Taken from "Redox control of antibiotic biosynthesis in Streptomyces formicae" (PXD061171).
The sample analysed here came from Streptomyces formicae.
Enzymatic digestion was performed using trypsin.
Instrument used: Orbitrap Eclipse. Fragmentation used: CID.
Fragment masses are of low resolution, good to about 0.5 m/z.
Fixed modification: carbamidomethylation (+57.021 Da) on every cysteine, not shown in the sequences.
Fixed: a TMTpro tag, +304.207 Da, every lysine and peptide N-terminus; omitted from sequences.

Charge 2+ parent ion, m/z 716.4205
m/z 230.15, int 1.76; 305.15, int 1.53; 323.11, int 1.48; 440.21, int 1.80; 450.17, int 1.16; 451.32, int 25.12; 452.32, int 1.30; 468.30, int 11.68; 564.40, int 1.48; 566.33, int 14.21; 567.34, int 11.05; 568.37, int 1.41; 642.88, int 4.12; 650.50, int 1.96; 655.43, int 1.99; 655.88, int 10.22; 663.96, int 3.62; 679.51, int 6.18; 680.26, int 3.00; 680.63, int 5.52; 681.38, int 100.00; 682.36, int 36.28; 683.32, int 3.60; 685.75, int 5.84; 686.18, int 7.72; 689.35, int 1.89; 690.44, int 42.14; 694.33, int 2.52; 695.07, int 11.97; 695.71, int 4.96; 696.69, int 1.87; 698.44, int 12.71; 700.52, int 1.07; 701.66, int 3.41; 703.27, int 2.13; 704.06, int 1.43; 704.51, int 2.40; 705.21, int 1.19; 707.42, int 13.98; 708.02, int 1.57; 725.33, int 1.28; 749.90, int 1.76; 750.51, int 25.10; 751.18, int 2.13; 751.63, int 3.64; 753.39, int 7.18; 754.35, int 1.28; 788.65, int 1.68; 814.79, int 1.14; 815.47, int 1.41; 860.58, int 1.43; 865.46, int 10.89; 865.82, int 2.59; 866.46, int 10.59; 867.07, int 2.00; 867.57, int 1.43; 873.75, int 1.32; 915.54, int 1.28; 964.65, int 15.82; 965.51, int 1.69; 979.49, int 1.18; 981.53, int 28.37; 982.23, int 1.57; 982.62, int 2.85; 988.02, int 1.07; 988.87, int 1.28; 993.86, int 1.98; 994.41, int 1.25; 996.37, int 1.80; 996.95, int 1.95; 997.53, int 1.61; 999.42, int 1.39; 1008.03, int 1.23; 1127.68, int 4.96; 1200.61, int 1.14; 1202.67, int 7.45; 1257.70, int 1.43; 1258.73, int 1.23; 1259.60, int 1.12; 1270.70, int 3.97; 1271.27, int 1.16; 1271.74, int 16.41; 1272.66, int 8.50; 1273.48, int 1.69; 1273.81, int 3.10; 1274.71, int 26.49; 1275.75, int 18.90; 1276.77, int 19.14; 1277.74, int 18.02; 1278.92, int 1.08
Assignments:
y1	451.32
y1 M+1	452.32
b1	468.30
y2	566.33
b2	567.34
b2 M+1	568.37
y3	679.51
parent-H2O 2+	707.42
y4	750.51
b4	753.39
b4 M+1	754.35
y5	865.46
y6	964.65
y6 M+1	965.51
b6	981.53
Proposed sequence: YVDAIDK [99%]
Modifications: only the fixed ones; Elemental formula: C53[13C]14H108N10[15N]4O19; Theoretical neutral mass: 1430.8266 Da; Precursor error: -0.1 ppm; Matched intensity: 27%; Bonds covered: 6 of 6